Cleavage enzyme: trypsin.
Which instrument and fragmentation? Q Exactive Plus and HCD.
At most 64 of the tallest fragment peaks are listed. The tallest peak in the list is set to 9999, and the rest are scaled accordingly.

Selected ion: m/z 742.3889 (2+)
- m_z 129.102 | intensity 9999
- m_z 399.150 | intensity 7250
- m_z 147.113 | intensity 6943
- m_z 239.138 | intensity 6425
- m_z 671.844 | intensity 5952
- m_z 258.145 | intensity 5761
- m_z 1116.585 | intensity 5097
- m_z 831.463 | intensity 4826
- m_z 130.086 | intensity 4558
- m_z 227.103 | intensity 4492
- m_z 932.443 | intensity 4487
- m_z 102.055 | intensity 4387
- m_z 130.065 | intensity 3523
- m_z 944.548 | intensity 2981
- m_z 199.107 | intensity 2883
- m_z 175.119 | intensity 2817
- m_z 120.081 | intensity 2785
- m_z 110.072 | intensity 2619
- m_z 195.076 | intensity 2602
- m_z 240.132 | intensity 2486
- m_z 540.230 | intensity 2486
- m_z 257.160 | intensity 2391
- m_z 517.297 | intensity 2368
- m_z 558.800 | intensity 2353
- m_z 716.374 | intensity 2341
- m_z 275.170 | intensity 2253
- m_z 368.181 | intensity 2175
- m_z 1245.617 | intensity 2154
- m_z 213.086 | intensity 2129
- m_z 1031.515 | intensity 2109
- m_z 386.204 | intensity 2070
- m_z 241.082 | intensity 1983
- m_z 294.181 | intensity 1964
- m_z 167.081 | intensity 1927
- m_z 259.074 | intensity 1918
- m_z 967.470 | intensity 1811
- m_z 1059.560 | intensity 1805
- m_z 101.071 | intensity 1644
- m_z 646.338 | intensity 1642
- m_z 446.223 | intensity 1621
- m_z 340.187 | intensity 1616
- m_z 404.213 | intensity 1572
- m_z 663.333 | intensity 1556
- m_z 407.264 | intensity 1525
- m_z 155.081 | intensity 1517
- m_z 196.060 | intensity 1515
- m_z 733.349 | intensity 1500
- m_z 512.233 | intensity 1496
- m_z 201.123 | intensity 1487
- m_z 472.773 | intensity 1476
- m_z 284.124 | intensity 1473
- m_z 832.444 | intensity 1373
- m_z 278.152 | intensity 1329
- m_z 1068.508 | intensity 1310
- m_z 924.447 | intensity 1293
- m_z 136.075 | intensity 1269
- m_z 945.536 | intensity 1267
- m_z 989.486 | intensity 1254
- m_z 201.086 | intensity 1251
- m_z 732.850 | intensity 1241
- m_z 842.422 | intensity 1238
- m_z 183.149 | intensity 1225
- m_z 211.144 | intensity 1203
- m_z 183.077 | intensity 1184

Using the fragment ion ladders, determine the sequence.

Given a precursor m/z of 742.3889 and a charge of 2+, the neutral mass equals 1482.763 Da.

Series: y; read from: C-terminus; start: water plus a proton (19.018):
y1 147.113: +128.095 = K
y2 275.170: +128.057 = Q
y3 404.213: +129.043 = E
y4 517.297: +113.084 = L/I
y5 646.338: +129.041 = E
y7 831.463: +185.125 = possibly G + K (order not shown)
y8 944.548: +113.085 = L/I
y9 1059.560: +115.012 = D
y10 1116.585: +57.025 = G
y11 1245.617: +129.032 = E
Whole peptide (MH+) minus the last y ion: 238.15 = an unresolved gap

We read the b series from the N-terminus, starting from a proton (1.007):
b? 239.138: +238.131 = an unresolved gap
b? 368.181: +129.043 = E
b? 540.230: +172.049 = possibly D + G (order not shown)
b? 967.470: +427.240 = an unresolved gap

So far the sequence reads <gap 238.131>EGDL<gap 185.125>ELEQK, with masses in place of the unread parts. L is written for L/I.

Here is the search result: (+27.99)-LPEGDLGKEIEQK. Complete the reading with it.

238.131 Da is (+27.99)-LP, whose residues add up to 238.132.
185.125 Da is GK, whose residues add up to 185.116.
The whole peptide comes to 1482.757 Da, against 1482.763 measured.

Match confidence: highly likely
Annotation: 101.071 = Imm-Q, 102.055 = Imm-E, 129.102 = y1-H2O, 130.086 = y1-NH3, 147.113 = y1, 199.107 = int. PE-CO, 211.144 = a2, 227.103 = int. PE, 239.138 = b2, 257.160 = y2-H2O, 258.145 = y2-NH3, 275.170 = y2, 284.124 = int. PEG, 340.187 = a3, 368.181 = b3, 386.204 = y3-H2O, 399.150 = int. PEGD, 404.213 = y3, 472.773 = y8^2, 512.233 = a5, 517.297 = y4, 540.230 = b5, 558.800 = y10^2, 646.338 = y5, 663.333 = y12-NH3^2, 671.844 = y12^2, 831.463 = y7, 944.548 = y8, 967.470 = b9, 1059.560 = y9, 1116.585 = y10, 1245.617 = y11